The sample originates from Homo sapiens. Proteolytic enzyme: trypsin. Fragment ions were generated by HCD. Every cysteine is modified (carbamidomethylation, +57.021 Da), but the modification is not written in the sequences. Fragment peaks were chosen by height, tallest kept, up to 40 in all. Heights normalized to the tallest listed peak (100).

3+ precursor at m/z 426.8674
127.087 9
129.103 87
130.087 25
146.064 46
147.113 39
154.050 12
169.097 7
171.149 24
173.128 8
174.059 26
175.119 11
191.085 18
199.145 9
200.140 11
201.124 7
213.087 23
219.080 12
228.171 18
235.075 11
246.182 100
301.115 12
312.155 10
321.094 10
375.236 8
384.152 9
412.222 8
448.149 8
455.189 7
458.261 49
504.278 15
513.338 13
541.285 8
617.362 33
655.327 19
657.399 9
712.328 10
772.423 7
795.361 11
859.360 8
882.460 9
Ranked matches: {"(carb)-MM(ox)ANDAKPDVK": 0.60, "(carb)-M(ox)MANDAKPDVK": 0.40}
Too few site-determining ions to place the modification firmly.
Protein: Transketolase-like protein 2 (TKTL2, Q9H0I9) | Residues: 1-11 | Observed mass: 1277.580 Da
Interpreted peaks, assuming the first: {"y1": 147.113, "y2": 246.182, "y4": 458.261, "y6": 657.399, "y7": 772.423, "y1-H2O": 129.103, "y1-NH3": 130.087, "y2-H2O": 228.171, "internal-AND": 301.115, "internal-PDV": 312.155, "internal-DAKP": 412.222, "internal-M(ox)AND": 448.149}